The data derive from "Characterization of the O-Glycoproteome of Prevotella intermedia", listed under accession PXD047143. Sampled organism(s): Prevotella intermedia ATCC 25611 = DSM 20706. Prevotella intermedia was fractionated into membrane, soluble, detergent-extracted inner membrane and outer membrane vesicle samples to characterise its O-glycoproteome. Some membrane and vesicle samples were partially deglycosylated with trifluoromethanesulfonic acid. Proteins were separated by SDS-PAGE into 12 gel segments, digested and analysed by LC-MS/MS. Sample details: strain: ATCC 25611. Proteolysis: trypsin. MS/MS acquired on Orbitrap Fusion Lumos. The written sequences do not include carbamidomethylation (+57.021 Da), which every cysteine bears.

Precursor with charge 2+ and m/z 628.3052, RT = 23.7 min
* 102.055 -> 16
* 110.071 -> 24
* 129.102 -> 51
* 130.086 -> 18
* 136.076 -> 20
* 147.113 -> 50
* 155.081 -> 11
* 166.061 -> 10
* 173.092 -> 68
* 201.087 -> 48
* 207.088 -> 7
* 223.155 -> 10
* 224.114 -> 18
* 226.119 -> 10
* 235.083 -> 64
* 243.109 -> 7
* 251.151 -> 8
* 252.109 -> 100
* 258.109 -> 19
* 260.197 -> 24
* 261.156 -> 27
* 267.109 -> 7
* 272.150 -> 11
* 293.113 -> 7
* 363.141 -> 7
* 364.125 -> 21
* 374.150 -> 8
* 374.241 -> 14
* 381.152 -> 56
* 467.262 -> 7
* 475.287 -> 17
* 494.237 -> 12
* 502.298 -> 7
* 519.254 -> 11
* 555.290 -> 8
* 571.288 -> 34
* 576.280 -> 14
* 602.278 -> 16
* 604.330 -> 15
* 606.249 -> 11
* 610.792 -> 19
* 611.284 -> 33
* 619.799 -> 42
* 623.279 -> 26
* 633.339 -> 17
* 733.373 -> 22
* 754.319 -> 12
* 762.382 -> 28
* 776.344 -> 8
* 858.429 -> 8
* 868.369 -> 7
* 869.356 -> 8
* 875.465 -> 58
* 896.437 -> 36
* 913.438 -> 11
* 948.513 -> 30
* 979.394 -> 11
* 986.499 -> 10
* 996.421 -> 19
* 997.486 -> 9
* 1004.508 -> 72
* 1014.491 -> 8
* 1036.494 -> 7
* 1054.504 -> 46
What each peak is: 147.113 y1, 260.197 y2, 502.298 y4, 633.339 y5, 762.382 y6, 875.465 y7, 1004.508 y8, 571.288 y9^2+, 252.109 b2, 381.152 b3, 494.237 b4, 623.279 b5, 754.319 b6, 868.369 b7, 996.421 b8, 129.102 y1-H2O, 130.086 y1-NH3, 986.499 y8-H2O, 235.083 b2-NH3, 363.141 b3-H2O, 364.125 b3-NH3, 606.249 b5-NH3, 979.394 b8-NH3, 224.114 a2, 619.799 parent-NH3^2+, 243.109 internal NQ, 267.109 internal HE, 374.150 internal MNQ, 102.055 imm. E, 110.071 imm. H
Proposed peptide: NHEIEMNQLK
Est. probability: 90%
PTMs: none | Formula: C52H86N16O18S | Theoretical neutral mass: 1254.6027 Da | Matched intensity: 58% | Bonds covered: 9 of 9 | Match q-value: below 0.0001 | Precursor neutral mass: 1254.596 Da | Order not fixed by the main ion series: none
Another precursor seems to contribute: AEGTYEETLNK [z=2] - 201.087 b2, 258.109 b3, 261.156 y2, 374.241 y3, 475.287 y4, 604.330 y5, 733.373 y6, 896.437 y7, 997.486 y8, 1054.504 y9